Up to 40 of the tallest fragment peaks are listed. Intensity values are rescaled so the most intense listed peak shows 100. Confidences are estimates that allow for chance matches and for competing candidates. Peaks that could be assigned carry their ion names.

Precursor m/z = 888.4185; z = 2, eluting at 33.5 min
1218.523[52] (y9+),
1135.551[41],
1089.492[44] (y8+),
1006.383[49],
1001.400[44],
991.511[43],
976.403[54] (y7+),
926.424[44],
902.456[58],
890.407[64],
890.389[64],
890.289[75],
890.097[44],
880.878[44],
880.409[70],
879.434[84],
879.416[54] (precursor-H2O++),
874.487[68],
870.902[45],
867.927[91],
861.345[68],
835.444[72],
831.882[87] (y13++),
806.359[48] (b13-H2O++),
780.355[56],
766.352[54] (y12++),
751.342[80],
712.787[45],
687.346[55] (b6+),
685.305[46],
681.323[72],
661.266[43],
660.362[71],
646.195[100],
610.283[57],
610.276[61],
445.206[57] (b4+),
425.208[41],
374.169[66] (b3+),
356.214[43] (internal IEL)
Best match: IMEAIELY(+79.97)REETAK
Confidence: about even, 60%
Could also be: IMEAIELYREET(+79.97)AK (about even, 40%)
Too few site-determining ions to place the modification firmly.
From protein: WD repeat-containing protein 3 (WDR3, Q9UNX4)
Species: Homo sapiens
Precursor neutral mass: 1774.822 Da

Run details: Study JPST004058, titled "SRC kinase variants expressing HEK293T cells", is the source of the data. Sample species: Homo sapiens. Sample conditions: strain: HEK293T; material: cell lysate; extract: TiO2 phosphopeptide enrichment. The digestion used trypsin.